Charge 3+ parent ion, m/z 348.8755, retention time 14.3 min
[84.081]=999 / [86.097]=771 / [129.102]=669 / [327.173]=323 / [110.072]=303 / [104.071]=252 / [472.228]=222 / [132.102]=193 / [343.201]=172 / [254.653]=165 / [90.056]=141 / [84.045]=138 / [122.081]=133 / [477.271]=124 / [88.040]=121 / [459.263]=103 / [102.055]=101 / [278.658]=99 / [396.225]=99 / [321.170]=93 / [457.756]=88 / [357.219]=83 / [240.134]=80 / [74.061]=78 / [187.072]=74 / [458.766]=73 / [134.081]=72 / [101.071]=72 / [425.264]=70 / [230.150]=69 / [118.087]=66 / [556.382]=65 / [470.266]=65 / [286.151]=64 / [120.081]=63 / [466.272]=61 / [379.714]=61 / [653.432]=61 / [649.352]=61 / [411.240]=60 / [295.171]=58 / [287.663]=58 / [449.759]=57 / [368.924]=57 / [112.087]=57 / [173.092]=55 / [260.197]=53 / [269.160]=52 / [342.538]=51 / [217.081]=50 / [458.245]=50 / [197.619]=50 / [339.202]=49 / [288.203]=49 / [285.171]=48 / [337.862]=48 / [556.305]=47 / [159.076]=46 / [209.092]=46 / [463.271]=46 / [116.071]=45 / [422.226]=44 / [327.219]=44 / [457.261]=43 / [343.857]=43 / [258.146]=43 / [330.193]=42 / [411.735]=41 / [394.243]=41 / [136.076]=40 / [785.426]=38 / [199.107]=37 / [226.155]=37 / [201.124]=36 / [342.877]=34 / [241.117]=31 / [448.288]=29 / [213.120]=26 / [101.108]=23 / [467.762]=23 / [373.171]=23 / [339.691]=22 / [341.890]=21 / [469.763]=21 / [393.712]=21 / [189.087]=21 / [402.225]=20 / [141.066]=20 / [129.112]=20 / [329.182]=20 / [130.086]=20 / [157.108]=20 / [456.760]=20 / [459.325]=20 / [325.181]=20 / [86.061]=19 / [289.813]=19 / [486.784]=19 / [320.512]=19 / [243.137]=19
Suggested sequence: KEVNRASKL
Match probability: 0.65
Other possibilities: KEKENRKL, probability 0.15
More than one sequence is compatible with the scan.
Peak annotations for the leading candidate: 132.102 -> y(1) +L; 260.197 -> y(2) +K; 394.243 -> y(7)++; 458.766 -> y(8)++ +E; 258.146 -> b(2) +KE; 357.219 -> b(3) +V; 785.426 -> b(7); 457.261 -> b(8)++ +K; 201.124 -> y(4)-NH3++; 449.759 -> y(8)-H2O++; 240.134 -> b(2)-H2O; 241.117 -> b(2)-NH3; 339.202 -> b(3)-H2O; 101.108 -> a(1); 230.150 -> a(2); 342.877 -> p-H2O+++; 343.201 -> p-NH3+++; 84.045 -> imm E-H2O; 84.081 -> imm K-NH3; 86.097 -> imm L/I; 102.055 -> imm E; 112.087 -> imm R-NH3; 129.112 -> imm R

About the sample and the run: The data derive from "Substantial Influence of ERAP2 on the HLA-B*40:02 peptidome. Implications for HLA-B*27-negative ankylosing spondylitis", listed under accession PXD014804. The sample comes from Homo sapiens. Sample details: strain: HMy2.C1R transfected with HLA-B*40:02; material: B lymphoblastoid cells; extract: HLA class I-bound peptides (W6/32 immunoaffinity, acid elution). Digestion: none; peptides measured without protease treatment. Note that the data were acquired on Q Exactive with HCD fragmentation.